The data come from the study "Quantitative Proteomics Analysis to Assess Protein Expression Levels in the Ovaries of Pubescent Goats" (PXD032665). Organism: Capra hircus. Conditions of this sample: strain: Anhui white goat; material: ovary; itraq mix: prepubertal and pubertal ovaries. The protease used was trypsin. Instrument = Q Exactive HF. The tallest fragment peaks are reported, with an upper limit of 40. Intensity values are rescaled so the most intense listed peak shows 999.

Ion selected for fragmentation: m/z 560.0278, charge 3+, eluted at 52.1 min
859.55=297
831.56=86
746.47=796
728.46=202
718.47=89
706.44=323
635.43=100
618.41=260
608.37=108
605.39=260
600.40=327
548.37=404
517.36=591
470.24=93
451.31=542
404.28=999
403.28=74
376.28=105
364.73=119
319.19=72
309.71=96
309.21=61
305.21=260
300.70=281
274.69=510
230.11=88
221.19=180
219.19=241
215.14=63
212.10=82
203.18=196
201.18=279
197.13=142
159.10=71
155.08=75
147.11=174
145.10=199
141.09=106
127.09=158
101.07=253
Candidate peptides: {"(itraq8)-VLTQLITGPK(itraq8)": "very high"}
Modified residues: an iTRAQ 8-plex tag on the N-terminus and an iTRAQ 8-plex tag on K10
Molecular formula: C63[13C]14H136N18[15N]2O20
Mass error: -2.1 ppm
Bonds covered: 9 of 9
Order not fixed by the main ion series: none
Peak annotations: imm(Q) = 101.07 | GP-CO internal = 127.09 | GP internal = 155.08 | TQ-H2O internal = 212.10 | TQ internal = 230.11 | y_2²⁺ = 274.69 | whole tag = 305.21 | a_1 = 376.28 | b_1 = 404.28 | y_1 = 451.31 | b_2 = 517.36 | y_2 = 548.37 | b_3-H2O = 600.40 | y_3 = 605.39 | b_3 = 618.41 | y_4 = 706.44 | a_4 = 718.47 | b_4-H2O = 728.46 | b_4 = 746.47 | a_5 = 831.56 | b_5 = 859.55